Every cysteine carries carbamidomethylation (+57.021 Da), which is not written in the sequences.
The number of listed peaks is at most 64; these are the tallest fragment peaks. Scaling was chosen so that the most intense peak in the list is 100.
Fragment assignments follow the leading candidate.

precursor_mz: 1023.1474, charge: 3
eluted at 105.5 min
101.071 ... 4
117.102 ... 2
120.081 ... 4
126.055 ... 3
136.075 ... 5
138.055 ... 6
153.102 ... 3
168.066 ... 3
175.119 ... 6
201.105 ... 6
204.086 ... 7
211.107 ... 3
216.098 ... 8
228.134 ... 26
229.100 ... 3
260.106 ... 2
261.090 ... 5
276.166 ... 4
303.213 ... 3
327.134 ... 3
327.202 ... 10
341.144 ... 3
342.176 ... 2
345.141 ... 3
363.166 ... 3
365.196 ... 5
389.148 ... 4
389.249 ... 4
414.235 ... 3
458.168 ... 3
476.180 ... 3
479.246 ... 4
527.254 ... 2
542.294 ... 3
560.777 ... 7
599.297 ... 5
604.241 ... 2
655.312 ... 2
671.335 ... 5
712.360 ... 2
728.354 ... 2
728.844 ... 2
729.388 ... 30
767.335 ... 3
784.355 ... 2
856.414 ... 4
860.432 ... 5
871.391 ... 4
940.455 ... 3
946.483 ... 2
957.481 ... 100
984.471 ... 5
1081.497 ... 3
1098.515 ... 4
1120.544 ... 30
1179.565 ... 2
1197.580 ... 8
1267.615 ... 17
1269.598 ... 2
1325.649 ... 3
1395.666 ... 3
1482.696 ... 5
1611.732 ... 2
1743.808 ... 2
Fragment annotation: 175.119 y1+, 276.166 y2+, 389.249 y3+, 729.388 y6+, 365.196 y6++, 860.432 y7+, 957.481 y8+, 479.246 y8++, 1120.544 y9+, 560.777 y9++, 1267.615 y10+, 1395.666 y11+, 1482.696 y12+, 1611.732 y13+, 228.134 b2+, 327.202 b3+, 414.235 b4+, 542.294 b5+, 671.335 b6+, 728.354 b7+, 856.414 b8+, 984.471 b9+, 1098.515 b10+, 1197.580 b11+, 1325.649 b12+, 712.360 y6-NH3+, 940.455 y8-NH3+, 211.107 b2-NH3+, 1081.497 b10-NH3+, 1179.565 b11-H2O+, 201.105 int PM-CO, 216.098 int SQ, 229.100 int PM, 260.106 int QM, 261.090 int ME, 341.144 int PNE, 342.176 int QNV, 345.141 int SQE, 363.166 int SQF, 389.148 int QME, 476.180 int QMES, 101.071 Q immonium, 120.081 F immonium, 136.075 Y immonium
Leading candidate: VQVSQEGQQNVQMESQFYPMPNEITR (prob. 99%)
Monoisotopic mass: 3066.4175 Da
Share of listed intensity explained: 86%
Backbone bonds with an ion: 22 of 25
From protein: Hexokinase HKDC1 (Hkdc1, Q91W97)
Organism: Mus musculus

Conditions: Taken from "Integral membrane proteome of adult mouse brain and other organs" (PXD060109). The sample comes from Mus musculus. Experimental condition: genotype: wild type; material: intestine; extract: integral membrane fraction (carbonate-extracted); time: adult. Peptides were generated by digestion with trypsin.